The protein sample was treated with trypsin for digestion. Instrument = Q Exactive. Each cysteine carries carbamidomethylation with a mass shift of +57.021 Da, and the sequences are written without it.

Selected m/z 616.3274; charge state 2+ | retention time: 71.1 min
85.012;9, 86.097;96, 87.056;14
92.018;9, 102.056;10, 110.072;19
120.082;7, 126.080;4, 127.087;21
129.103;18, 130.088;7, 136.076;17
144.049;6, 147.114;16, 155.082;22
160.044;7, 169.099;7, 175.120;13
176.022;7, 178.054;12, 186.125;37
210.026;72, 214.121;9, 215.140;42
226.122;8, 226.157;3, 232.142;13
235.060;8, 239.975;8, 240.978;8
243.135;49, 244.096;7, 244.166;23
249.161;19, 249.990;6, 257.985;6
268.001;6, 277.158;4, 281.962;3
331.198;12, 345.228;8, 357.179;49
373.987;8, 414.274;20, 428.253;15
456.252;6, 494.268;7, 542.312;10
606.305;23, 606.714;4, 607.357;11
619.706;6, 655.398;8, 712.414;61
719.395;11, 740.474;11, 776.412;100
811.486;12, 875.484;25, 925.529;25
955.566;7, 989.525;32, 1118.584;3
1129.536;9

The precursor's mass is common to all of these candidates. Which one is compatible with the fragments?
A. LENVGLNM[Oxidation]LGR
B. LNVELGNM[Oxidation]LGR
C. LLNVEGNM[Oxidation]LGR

A (LENVGLNM[Oxidation]LGR).

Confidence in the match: 99%
Ions assigned: immonium L/I at 86.097 | immonium N at 87.056 | immonium E at 102.056 | y1 at 175.120 | internal-NV-CO at 186.125 | internal-NV at 214.121 | a2 at 215.140 | y2 at 232.142 | b2 at 243.135 | internal-EN at 244.096 | y3 at 345.228 | b3 at 357.179 | a4 at 428.253 | b4 at 456.252 | y5-CH4SO at 542.312 | y5 at 606.305 | y6-CH4SO at 655.398 | y7-CH4SO at 712.414 | y6 at 719.395 | y7 at 776.412 | y8-CH4SO at 811.486 | y8 at 875.484 | y9-CH4SO at 925.529 | y9 at 989.525 | y10 at 1118.584